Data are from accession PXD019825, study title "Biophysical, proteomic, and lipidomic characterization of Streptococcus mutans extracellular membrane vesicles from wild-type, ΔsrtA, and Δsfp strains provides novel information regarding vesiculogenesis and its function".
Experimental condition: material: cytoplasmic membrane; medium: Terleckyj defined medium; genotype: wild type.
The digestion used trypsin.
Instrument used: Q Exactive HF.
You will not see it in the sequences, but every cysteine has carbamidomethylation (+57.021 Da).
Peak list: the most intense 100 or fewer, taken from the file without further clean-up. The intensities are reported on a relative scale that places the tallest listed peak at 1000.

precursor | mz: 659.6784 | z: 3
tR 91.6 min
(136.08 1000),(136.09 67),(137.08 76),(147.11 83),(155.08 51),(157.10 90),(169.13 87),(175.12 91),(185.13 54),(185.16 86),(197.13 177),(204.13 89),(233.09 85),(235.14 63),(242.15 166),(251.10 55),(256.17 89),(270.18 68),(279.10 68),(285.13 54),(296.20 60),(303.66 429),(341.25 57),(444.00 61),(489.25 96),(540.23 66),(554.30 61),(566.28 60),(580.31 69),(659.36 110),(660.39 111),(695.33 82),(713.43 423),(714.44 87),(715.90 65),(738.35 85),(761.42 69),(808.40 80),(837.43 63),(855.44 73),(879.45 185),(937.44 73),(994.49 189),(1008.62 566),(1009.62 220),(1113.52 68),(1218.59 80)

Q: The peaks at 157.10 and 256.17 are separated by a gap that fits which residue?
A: The spacing of 99.07 matches valine (V), whose residue mass is 99.07.

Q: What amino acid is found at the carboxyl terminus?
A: Arginine, symbol R.

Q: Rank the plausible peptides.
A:
* VGVLQYVSHN[Deamidated]ALDEIYR (confidence 98%)

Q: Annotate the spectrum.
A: y1 +R at 175.12 | y4 +EIY at 580.31 | y5 +D at 695.33 | y7 +AL at 879.45 | y8 +N[Deamidated] at 994.49 | y9(2+) +H at 566.28 | y10 +S at 1218.59 | b2 +VG at 157.10 | b3 +V at 256.17 | y9-H2O at 1113.52 | int GVL at 270.18 | immonium Y at 136.08 | immonium Y+i at 137.08

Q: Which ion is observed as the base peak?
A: The identity of the m/z 136.08 peak is immonium Y: the immonium ion of tyrosine.

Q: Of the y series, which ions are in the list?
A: y1, y4, y5, y7, y8, y9 and y10.